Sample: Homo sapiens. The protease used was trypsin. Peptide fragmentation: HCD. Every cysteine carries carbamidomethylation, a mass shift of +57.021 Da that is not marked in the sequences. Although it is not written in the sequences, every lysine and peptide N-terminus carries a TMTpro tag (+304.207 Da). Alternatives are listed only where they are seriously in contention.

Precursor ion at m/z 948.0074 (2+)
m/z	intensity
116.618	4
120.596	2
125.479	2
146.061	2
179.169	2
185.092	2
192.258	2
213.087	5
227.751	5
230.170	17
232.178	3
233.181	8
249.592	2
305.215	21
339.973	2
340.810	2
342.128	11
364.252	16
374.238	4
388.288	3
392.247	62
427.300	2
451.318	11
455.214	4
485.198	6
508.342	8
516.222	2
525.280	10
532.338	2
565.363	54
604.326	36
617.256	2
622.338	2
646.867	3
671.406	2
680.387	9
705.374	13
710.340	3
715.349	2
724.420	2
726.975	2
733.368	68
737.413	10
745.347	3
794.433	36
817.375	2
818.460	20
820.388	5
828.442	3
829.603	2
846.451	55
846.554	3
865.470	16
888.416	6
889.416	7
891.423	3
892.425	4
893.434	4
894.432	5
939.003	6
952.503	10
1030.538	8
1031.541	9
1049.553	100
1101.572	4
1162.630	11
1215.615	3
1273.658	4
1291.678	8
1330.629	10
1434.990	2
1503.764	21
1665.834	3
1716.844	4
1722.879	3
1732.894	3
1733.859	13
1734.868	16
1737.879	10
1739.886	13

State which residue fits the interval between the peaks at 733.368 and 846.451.
The interval measures 113.083 and matches leucine or isoleucine (L/I), residue mass 113.084.

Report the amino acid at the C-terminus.
That is lysine (K).

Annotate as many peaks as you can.
451.318	y1
508.342	y2
565.363	y3
680.387	y4
737.413	y5
794.433	y6
865.470	y7
952.503	y8
1049.553	y9
525.280	y9²⁺
1162.630	y10
1291.678	y11
1503.764	y13
392.247	b1
604.326	b3
733.368	b4
846.451	b5
1030.538	b7
1101.572	b8
1215.615	b10
1031.541	y9-H2O
1273.658	y11-H2O
828.442	b5-H2O
364.252	a1
705.374	a4
818.460	a5
939.003	parent-H2O²⁺
185.092	int. PS
213.087	int. PD
342.128	int. PDE
455.214	int. PDEL
485.198	int. PSAGGD
305.215	cleaved tag

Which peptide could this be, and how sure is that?
SPDELPSAGGDGGK
Posterior probability: 0.99
Next best: -